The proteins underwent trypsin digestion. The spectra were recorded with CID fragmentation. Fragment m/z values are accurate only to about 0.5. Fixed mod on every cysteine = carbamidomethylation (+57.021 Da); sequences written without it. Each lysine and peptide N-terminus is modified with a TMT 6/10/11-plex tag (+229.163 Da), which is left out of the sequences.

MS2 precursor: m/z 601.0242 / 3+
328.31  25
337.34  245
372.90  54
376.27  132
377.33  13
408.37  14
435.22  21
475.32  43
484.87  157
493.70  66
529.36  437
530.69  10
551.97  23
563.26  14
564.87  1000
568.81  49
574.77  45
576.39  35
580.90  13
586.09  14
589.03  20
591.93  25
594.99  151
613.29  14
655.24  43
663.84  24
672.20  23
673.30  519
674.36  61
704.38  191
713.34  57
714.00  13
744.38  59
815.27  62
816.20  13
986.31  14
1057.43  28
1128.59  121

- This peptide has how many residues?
  13 residues long.

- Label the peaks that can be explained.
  [(337.34, "y4++"), (372.90, "y5++"), (376.27, "y1"), (377.33, "y1 iso1"), (435.22, "b6-H2O++"), (475.32, "y2"), (484.87, "b7-H2O++"), (493.70, "b7++"), (529.36, "b8++"), (564.87, "b9++"), (576.39, "y3"), (594.99, "p-H2O+++"), (663.84, "b11++"), (672.20, "b4"), (673.30, "y4"), (674.36, "y4 iso1"), (704.38, "b12-H2O++"), (713.34, "b12++"), (744.38, "y5"), (815.27, "y6"), (816.20, "y6 iso1"), (1057.43, "b8"), (1128.59, "b9")]

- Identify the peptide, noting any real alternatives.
  TVNQQSVAAPTVK
Assignment confidence: 99%

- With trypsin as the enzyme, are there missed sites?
  No.

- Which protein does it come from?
  Protein PRRC2C (Prrc2c, Q3TLH4), residues 1094 to 1106.

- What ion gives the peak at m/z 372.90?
  The peak at m/z 372.90 comes from y5++, that is, the last 5 residues (APTVK), charge 2+.